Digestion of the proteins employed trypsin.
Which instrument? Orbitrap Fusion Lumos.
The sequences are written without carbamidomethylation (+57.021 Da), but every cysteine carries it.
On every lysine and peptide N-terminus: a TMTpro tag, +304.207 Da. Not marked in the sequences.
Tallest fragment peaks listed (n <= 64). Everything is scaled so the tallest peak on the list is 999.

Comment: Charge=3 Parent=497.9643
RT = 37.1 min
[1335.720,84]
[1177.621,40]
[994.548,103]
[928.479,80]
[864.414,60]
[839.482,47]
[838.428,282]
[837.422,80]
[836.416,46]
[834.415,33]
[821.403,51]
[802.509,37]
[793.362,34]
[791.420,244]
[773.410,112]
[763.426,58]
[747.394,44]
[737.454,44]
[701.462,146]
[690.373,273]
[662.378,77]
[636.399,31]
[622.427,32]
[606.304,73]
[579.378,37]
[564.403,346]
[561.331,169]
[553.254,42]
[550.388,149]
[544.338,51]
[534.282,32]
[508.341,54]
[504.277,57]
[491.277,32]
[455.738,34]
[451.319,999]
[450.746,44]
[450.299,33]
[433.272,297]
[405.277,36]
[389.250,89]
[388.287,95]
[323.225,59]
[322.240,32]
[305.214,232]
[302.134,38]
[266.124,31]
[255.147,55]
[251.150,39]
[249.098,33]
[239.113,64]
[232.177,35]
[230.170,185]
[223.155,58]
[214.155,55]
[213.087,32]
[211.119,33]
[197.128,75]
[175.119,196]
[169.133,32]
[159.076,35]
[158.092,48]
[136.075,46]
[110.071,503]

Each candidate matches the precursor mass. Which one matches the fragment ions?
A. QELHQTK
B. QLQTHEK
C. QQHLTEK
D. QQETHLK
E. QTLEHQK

D

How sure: 99%
Peak annotations: imm. H 110.071; internal-TH-CO 211.119; internal-HL-CO 223.155; internal-TH 239.113; internal-HL 251.150; cleaved tag 305.214; a1 405.277; b1 433.272; y1 451.319; b5-H2O++ 455.738; b2 561.331; y2 564.403; a3 662.378; b3 690.373; y3 701.462; a4 763.426; b4-H2O 773.410; b4 791.420; y4 802.509; b5 928.479